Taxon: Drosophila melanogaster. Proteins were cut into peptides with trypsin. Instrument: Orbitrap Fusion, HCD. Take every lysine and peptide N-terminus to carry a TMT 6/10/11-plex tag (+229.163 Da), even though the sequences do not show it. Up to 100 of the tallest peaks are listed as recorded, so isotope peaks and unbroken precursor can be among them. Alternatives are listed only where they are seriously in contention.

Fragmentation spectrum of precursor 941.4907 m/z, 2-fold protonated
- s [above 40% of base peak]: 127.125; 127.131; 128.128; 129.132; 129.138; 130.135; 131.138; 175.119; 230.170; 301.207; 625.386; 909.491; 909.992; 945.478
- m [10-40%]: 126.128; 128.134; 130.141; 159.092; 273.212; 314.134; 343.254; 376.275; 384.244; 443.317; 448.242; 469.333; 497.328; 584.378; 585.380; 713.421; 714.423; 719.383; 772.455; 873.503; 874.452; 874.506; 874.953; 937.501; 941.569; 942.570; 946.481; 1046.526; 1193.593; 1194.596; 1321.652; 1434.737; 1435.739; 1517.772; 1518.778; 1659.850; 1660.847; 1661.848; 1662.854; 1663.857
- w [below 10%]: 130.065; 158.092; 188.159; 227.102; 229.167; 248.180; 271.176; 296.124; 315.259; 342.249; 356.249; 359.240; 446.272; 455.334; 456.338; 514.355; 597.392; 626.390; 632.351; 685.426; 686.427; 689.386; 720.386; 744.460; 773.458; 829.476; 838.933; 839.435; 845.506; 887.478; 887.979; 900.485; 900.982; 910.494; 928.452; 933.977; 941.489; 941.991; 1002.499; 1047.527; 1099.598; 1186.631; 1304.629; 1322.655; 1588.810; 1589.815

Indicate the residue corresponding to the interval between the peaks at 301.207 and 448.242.
The gap comes to 147.035. The residue that fits is methionine (M) with oxidation, residue mass 147.035.

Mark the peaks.
reporter ion at 126.128; reporter ion at 127.125; reporter ion at 127.131; reporter ion at 128.128; reporter ion at 128.134; reporter ion at 129.132; reporter ion at 129.138; reporter ion at 130.135; reporter ion at 130.141; reporter ion at 131.138; y1-NH3 at 158.092; immonium W at 159.092; y1 at 175.119; tag ion at 230.170; y2-NH3 at 271.176; a1 at 273.212; internal-PES-H2O at 296.124; b1 at 301.207; internal-PES at 314.134; y3 at 359.240; b2-CH4SO at 384.244; y4 at 446.272; b2 at 448.242; b3-CH4SO at 497.328; b4-CH4SO at 625.386; b4-CH4SO 13C at 626.390; y5 at 632.351; b4 at 689.386; y6 at 719.383; y6 13C at 720.386; b5-CH4SO at 772.455; b5-CH4SO 13C at 773.458; b6-CH4SO at 873.503; b6-CH4SO 13C at 874.506; parent-CH4SO^2+ at 909.491; parent-CH4SO^2+ 13C at 909.992; parent-CH4SO^2+ 13C2 at 910.494; y8-NH3 at 928.452; b6 at 937.501; parent^2+ at 941.489; parent^2+ 13C at 941.991; y8 at 945.478; y8 13C at 946.481; y9 at 1046.526; y9 13C at 1047.527; b8-CH4SO at 1099.598; b9-CH4SO at 1186.631; y10 at 1193.593; y10 13C at 1194.596; y11-NH3 at 1304.629; y11 at 1321.652; y11 13C at 1322.655; y12 at 1434.737; y12 13C at 1435.739; y13-CH4SO at 1517.772; y13-CH4SO 13C at 1518.778

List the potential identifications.
AM[Oxidation]LQFTPESWSAIR
How sure: 99%
Lower-ranked matches: none in contention

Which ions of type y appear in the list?
y1, y3, y4, y5, y6, y8, y9, y10, y11 and y12.